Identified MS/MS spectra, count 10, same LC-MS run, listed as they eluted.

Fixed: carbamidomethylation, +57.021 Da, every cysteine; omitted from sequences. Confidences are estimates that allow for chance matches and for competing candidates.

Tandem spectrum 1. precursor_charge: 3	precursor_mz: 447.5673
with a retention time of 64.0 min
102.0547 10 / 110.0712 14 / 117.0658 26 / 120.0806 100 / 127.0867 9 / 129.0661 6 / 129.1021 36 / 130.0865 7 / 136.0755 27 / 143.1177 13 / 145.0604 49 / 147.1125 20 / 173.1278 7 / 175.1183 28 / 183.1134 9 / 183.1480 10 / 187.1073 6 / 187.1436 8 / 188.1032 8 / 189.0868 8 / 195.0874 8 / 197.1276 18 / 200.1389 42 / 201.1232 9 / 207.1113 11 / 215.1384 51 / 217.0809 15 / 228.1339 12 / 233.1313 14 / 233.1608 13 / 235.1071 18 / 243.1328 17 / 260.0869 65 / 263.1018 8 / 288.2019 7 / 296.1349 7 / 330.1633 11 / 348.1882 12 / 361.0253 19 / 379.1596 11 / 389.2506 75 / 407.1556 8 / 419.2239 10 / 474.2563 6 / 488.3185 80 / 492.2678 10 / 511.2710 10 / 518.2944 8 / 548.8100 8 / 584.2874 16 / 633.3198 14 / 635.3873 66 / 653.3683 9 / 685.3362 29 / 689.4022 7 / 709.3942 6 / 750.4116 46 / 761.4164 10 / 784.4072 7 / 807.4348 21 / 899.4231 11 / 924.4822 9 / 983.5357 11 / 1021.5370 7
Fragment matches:
- 110.0712: immonium H
- 175.1183: y1
- 200.1389: a2
- 228.1339: b2
- 584.2874: y5
- 685.3362: y6
- 784.4072: y7
- 899.4231: y8
Call: NLLTDVTGNTHR
Conf.: fairly confident
Modified residues: none
Backbone bonds with an ion: 6 of 11
Another precursor seems to contribute: SGDFVTLR (2+, m/z 447.74): b2 145.0604, b3 260.0869, y2 288.2019, y3 389.2506, b4 407.1556, y4 488.3185, y5 635.3873, y6 750.4116, y7 807.4348

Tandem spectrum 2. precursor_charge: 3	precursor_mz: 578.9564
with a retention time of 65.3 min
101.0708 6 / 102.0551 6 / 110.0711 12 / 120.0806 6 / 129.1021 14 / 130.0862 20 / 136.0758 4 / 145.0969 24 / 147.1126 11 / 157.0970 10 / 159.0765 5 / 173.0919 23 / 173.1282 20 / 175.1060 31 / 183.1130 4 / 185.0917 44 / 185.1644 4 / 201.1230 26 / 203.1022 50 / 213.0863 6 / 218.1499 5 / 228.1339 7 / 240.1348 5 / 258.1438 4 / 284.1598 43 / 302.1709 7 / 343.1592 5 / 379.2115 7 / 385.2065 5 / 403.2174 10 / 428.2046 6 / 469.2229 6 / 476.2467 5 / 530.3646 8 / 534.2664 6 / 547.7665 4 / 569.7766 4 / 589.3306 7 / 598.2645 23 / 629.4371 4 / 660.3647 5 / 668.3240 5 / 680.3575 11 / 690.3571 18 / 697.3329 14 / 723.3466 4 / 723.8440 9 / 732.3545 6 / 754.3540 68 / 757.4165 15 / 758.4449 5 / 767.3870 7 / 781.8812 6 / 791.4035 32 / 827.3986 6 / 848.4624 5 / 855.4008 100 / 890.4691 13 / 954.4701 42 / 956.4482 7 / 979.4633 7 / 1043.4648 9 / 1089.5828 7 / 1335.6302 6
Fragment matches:
- 101.0708: immonium Q
- 102.0551: immonium E
- 129.1021: y1-H2O
- 130.0862: y1-NH3
- 145.0969: a2
- 147.1126: y1
- 173.0919: b2
- 530.3646: y5
- 629.4371: y6
- 668.3240: y12^2
- 723.3466: y13-H2O^2
- 723.8440: y13-NH3^2
- 732.3545: y13^2
- 781.8812: y14^2
- 1089.5828: y10
- 1335.6302: y12
Call: TAVQDMSDEEVAALKK
Conf.: fairly confident
Modified residues: none
Backbone bonds with an ion: 7 of 15

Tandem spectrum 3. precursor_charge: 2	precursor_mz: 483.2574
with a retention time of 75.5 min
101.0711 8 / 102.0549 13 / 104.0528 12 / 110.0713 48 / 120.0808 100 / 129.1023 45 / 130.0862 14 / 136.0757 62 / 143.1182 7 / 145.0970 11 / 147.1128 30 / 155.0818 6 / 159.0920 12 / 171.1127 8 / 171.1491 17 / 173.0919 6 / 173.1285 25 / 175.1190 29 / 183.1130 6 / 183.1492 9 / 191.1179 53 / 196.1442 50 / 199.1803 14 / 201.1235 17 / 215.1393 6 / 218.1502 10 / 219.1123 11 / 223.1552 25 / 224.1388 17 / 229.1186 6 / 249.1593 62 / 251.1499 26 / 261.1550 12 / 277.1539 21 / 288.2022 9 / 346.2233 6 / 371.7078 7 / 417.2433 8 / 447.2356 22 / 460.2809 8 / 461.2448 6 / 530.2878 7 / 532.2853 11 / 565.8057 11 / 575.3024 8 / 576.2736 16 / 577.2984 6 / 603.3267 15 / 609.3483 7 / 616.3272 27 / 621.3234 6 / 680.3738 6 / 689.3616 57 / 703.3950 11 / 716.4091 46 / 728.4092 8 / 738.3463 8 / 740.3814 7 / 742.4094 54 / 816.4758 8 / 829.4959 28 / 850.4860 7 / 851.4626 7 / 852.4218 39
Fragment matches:
- 102.0549: immonium E
- 129.1023: y1-H2O
- 130.0862: y1-NH3
- 136.0757: immonium Y
- 147.1128: y1
- 159.0920: immonium W
- 249.1593: a2
- 261.1550: y2
- 277.1539: b2
- 447.2356: y3
- 576.2736: y4
- 689.3616: y5
- 852.4218: y6
Call: IYLEWNK
Conf.: confident
Modified residues: none
Backbone bonds with an ion: 6 of 6

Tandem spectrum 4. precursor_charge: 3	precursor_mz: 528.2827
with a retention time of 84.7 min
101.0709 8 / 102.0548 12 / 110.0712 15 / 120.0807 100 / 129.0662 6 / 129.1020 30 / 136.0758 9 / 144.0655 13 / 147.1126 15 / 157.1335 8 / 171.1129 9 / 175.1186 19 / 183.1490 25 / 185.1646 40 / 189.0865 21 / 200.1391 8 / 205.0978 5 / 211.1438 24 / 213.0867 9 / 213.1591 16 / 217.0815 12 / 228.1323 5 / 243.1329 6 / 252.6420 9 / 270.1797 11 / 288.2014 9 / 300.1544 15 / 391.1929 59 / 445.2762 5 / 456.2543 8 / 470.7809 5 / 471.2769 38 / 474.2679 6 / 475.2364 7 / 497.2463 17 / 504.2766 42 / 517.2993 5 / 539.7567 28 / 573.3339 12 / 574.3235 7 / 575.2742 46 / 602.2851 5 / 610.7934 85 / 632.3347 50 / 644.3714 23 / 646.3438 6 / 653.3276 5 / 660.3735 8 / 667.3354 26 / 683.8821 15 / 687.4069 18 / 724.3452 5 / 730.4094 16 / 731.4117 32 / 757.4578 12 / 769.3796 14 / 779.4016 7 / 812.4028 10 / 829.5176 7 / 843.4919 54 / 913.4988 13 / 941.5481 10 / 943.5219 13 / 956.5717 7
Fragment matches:
- 102.0548: immonium E
- 129.1020: y1-H2O
- 147.1126: y1
- 189.0865: a2
- 217.0815: b2
- 456.2543: y13^3
- 517.2993: y5
- 646.3438: y6
- 683.8821: y13^2
- 913.4988: y9
Call: DTPDLKGPIEALGEK
Conf.: fairly confident
Modified residues: none
Backbone bonds with an ion: 5 of 14
Another precursor seems to contribute: LGELAVADLR (2+, m/z 528.80): b2 171.1129, y1 175.1186, y2 288.2014, b3 300.1544, y4 474.2679, y5 573.3339, y6 644.3714, y7 757.4578, y9 943.5219

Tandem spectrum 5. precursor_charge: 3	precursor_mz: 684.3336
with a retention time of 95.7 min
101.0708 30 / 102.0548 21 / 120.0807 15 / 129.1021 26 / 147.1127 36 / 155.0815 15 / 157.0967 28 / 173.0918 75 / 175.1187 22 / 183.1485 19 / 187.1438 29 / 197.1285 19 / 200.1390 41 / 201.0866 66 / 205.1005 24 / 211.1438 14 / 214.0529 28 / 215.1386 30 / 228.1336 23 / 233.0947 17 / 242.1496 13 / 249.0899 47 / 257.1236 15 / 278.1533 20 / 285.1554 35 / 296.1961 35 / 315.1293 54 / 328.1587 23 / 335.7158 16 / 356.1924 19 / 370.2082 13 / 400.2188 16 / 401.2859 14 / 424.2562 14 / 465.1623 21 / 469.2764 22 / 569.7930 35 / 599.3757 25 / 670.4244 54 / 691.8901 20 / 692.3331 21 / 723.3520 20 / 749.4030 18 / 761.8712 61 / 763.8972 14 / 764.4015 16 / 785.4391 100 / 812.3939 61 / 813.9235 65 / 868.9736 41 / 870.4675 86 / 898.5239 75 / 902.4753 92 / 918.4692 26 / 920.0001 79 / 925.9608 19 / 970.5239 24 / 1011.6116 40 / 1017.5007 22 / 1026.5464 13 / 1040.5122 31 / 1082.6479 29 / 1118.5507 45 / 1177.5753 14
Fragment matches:
- 102.0548: immonium E
- 120.0807: immonium F
- 129.1021: y1-H2O
- 147.1127: y1
- 173.0918: a2
- 201.0866: b2
- 278.1533: y2
- 315.1293: b3
- 761.8712: y14^2
- 812.3939: y15^2
- 925.9608: y17^2
- 1040.5122: y10
- 1177.5753: y11
Call: AENITPFTHGSAAFTDIMK
Conf.: fairly confident
Modified residues: none
Backbone bonds with an ion: 8 of 18
Another precursor seems to contribute: VGQALLGEPELLK (2+, m/z 683.90): b2 157.0967, b3 285.1554, b4 356.1924, b5 469.2764, y5 599.3757, y7 785.4391, y8 898.5239, y9 1011.6116, y10 1082.6479

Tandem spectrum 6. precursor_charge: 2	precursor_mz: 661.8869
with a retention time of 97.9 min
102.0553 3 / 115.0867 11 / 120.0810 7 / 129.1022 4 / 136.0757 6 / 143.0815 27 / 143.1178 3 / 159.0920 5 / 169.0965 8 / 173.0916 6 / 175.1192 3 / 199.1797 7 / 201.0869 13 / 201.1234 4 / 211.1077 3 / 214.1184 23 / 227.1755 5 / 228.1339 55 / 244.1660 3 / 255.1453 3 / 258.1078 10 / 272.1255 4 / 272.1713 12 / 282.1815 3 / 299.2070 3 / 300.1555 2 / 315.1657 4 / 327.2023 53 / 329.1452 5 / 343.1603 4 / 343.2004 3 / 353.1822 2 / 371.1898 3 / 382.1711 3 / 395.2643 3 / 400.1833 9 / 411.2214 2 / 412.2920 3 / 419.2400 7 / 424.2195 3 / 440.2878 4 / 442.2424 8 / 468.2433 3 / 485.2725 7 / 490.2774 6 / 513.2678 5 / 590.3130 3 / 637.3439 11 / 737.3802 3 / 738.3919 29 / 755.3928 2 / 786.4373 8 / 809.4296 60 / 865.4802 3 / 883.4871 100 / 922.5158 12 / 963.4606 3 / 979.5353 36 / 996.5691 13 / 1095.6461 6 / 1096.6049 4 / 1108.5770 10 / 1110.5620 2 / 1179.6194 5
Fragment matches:
- 102.0553: immonium E
- 129.1022: y1-H2O
- 201.1234: LS internal
- 211.1077: b2-NH3
- 228.1339: b2
- 299.2070: a3
- 315.1657: y3-H2O
- 327.2023: b3
- 412.2920: a4
- 440.2878: b4
- 442.2424: y9^2
- 490.2774: y10-NH3^2
- 590.3130: y6
- 786.4373: y8
- 865.4802: y9-H2O
- 883.4871: y9
- 979.5353: y10-NH3
- 996.5691: y10
- 1095.6461: y11
Call: INVLPPVLSGGEK
Conf.: fairly confident
Modified residues: none
Backbone bonds with an ion: 5 of 12
Another precursor seems to contribute: AAAEGIATFAFPR (2+, m/z 661.35): b2 143.0815, y1 175.1192, b3 214.1184, y2 272.1713, b4 343.1603, b5 400.1833, y3 419.2400, b6 513.2678, y5 637.3439, y6 738.3919, y7 809.4296, y8 922.5158, y10 1108.5770, y11 1179.6194

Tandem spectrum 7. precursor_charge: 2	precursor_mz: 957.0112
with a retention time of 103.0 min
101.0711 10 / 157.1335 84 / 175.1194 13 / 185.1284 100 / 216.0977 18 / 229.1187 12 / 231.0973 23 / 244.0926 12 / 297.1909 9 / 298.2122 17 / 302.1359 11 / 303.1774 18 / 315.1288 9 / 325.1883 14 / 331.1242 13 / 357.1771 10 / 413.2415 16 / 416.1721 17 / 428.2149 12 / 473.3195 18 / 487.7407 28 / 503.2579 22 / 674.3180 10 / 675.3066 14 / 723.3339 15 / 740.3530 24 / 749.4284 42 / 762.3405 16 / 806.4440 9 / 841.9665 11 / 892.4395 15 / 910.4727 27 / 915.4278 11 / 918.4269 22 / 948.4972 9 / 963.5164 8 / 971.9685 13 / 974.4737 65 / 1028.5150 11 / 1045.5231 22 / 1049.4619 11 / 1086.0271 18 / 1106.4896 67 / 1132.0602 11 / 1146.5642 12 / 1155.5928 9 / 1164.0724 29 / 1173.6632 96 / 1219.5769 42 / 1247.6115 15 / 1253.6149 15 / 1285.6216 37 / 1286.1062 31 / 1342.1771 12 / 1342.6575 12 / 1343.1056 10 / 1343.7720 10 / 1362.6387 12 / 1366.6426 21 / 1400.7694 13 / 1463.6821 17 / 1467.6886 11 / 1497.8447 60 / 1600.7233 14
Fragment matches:
- 231.0973: b2
- 302.1359: b3
- 315.1288: EAN internal
- 325.1883: PGGL internal
- 416.1721: b4
- 473.3195: y4
- 723.3339: b8-NH3
- 740.3530: b8
- 749.4284: y14^2
- 806.4440: y15^2
- 841.9665: y16^2
- 948.4972: p-NH3^2
- 963.5164: y8
- 1173.6632: y10
- 1343.7720: y12
- 1400.7694: y13
- 1497.8447: y14
Call: TEANPGGLPIEVFDGLRK
Conf.: fairly confident
Modified residues: none
Backbone bonds with an ion: 8 of 17
Another precursor seems to contribute: NTDLTFIGMGVSGGEEGAR (2+, m/z 955.95): y1 175.1194, b2 216.0977, y3 303.1774, b3 331.1242, y7 675.3066, y8 762.3405, y10 918.4269, y11 1049.4619, y12 1106.4896, y13 1219.5769, y14 1366.6426, y15 1467.6886

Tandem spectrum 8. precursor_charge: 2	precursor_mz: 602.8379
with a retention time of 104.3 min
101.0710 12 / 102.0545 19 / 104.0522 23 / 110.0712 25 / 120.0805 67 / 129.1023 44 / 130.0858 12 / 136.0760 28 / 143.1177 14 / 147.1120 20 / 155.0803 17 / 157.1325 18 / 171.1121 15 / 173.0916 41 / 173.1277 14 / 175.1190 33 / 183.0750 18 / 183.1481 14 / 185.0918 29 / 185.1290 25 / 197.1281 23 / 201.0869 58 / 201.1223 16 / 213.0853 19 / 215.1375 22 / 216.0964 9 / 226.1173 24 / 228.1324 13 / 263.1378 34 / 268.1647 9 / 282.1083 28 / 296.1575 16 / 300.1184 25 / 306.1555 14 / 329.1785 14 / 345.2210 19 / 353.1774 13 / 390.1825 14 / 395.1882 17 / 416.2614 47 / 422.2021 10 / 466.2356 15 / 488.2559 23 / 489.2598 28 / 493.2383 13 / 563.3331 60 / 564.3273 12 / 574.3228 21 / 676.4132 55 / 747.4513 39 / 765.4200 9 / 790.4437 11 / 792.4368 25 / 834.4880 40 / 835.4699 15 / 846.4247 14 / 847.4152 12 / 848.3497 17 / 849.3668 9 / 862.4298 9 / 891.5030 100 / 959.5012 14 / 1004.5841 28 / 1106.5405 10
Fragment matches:
- 102.0545: a1
- 120.0805: immonium F
- 143.1177: LG-CO internal
- 157.1325: AL-CO internal
- 171.1121: LG internal
- 173.0916: a2
- 175.1190: y1
- 183.0750: b2-H2O
- 185.1290: AL internal
- 201.0869: b2
- 216.0964: GSA internal
- 296.1575: b3-H2O
- 345.2210: y3
- 416.2614: y4
- 563.3331: y5
- 676.4132: y6
- 747.4513: y7
- 834.4880: y8
- 891.5030: y9
- 1004.5841: y10
Call: EALGSAIFAGLR
Conf.: confident
Modified residues: none
Backbone bonds with an ion: 9 of 11

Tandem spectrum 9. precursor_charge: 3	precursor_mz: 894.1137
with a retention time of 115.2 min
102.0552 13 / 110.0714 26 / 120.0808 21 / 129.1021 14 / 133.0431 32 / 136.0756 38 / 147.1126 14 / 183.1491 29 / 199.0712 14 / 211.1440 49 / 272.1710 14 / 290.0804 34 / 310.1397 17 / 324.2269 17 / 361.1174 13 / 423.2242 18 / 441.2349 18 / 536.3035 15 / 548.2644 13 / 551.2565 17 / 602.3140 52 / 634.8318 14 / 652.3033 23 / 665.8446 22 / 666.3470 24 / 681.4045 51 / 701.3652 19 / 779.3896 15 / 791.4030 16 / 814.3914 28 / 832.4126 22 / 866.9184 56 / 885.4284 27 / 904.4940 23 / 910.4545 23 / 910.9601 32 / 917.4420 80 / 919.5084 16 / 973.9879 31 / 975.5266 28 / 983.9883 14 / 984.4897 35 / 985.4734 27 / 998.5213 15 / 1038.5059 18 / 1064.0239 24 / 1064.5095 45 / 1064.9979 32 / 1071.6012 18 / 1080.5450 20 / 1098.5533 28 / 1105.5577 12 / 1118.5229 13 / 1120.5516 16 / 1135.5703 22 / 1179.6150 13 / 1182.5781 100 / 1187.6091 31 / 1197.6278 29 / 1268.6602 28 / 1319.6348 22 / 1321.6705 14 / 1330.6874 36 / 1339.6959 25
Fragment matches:
- 102.0552: a1
- 110.0714: immonium H
- 120.0808: immonium F
- 133.0431: immonium C(cam)
- 272.1710: y2
- 310.1397: b3-H2O
- 324.2269: PLI internal
- 423.2242: b4-H2O
- 441.2349: b4
- 536.3035: b5-H2O
- 665.8446: y12^2
- 666.3470: y12^2 isotope
- 681.4045: y6
- 701.3652: y13^2
- 832.4126: y15^2
- 910.4545: y17^2
- 910.9601: y17^2 isotope
- 919.5084: y8
- 983.9883: y18^2
- 1120.5516: y20^2
- 1330.6874: y12
Call: ETPLICFGVFDAPQADTHPLAQPR
Conf.: fairly confident
Modified residues: only the fixed ones
Backbone bonds with an ion: 9 of 23

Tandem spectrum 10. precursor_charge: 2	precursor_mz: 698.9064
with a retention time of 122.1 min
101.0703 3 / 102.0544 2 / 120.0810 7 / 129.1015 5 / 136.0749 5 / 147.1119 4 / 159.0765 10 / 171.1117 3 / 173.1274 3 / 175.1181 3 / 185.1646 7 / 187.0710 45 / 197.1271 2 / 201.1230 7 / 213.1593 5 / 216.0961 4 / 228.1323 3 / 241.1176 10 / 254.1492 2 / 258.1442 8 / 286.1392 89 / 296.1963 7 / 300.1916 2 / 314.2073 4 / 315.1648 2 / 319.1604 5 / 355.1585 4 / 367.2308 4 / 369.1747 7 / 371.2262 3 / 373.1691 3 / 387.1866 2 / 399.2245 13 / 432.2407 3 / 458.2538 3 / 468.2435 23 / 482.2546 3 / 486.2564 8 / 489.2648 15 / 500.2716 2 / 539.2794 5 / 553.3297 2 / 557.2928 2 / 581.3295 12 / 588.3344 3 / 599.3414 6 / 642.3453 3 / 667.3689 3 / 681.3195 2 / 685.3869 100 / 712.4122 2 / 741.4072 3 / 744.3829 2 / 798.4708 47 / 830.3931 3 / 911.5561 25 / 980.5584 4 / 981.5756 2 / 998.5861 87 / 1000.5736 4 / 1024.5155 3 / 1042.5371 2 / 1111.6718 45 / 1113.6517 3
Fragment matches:
- 129.1015: y1-H2O
- 147.1119: y1
- 159.0765: a2
- 171.1117: AV internal
- 173.1274: IS-CO internal
- 185.1646: VI-CO internal
- 187.0710: b2
- 197.1271: PV internal
- 201.1230: IS internal
- 213.1593: VI internal
- 228.1323: GLG internal
- 254.1492: PVG internal
- 258.1442: a3
- 286.1392: b3
- 296.1963: ISL-H2O internal
- 300.1916: VIS internal
- 314.2073: ISL internal
- 319.1604: y3
- 367.2308: LPVG internal
- 371.2262: a4
- 399.2245: b4
- 432.2407: y4
- 468.2435: b5-H2O
- 486.2564: b5
- 489.2648: y5
- 539.2794: PVGLGD internal
- 581.3295: b6-H2O
- 588.3344: y6
- 599.3414: b6
- 685.3869: y7
- 798.4708: y8
- 911.5561: y9
- 998.5861: y10
- 1111.6718: y11
Call: DAVISLLPVGLGDK
Conf.: confident
Modified residues: none
Backbone bonds with an ion: 11 of 13

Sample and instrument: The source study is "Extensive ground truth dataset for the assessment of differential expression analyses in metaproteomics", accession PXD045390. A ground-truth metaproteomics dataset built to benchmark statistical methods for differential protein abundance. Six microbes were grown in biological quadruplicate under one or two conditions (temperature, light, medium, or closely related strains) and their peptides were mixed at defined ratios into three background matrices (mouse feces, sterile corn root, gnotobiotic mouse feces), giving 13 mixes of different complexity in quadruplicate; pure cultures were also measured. FASP (pure cultures, matrix 1) or S-Trap (matrices 2, 3) lysis and tryptic digestion, C18 desalting; peptides mixed at defined ratios; 1 µg on 75 cm C18 nanoLC, 140 min gradient, Orbitrap Exploris 480 DDA top15. The protease here was trypsin. The mass spectrometer used was Orbitrap Exploris 480, with HCD as the fragmentation method.